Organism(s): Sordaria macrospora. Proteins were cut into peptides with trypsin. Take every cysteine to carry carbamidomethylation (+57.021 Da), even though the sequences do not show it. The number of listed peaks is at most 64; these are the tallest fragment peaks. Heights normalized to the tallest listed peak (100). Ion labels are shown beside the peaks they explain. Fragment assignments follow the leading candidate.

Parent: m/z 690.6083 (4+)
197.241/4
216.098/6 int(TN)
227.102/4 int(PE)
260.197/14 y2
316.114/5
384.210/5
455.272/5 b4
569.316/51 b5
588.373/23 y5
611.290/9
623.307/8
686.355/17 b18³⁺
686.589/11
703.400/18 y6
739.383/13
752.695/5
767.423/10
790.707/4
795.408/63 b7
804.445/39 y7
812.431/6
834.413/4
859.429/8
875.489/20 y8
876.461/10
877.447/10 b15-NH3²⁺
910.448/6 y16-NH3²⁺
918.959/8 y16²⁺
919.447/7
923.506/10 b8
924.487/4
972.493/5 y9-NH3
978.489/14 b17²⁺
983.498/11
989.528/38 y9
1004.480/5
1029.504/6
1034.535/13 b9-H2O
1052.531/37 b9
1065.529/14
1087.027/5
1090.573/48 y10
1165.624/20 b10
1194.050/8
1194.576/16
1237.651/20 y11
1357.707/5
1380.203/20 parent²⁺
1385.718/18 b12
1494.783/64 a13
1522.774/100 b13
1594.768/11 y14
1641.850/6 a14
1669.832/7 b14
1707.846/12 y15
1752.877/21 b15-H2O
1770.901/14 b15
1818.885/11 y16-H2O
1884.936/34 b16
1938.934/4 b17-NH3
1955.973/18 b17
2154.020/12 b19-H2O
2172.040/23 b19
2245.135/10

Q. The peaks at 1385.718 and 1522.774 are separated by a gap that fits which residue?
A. The residue mass of histidine (H) is 137.059, which matches the gap of 137.056.

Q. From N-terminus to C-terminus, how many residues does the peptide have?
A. A total of 24 residues.

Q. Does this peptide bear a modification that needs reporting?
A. Nope.

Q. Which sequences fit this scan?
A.
1) ALNRNPEKEIYGHFTNATDTNLLK (prob. 99%)

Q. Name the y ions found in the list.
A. y2, y5, y6, y7, y8, y9, y10, y11, y14, y15 and y16.

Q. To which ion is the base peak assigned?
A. m/z 1522.774 is b13: the first 13 residues (ALNRNPEKEIYGH), charge 1+.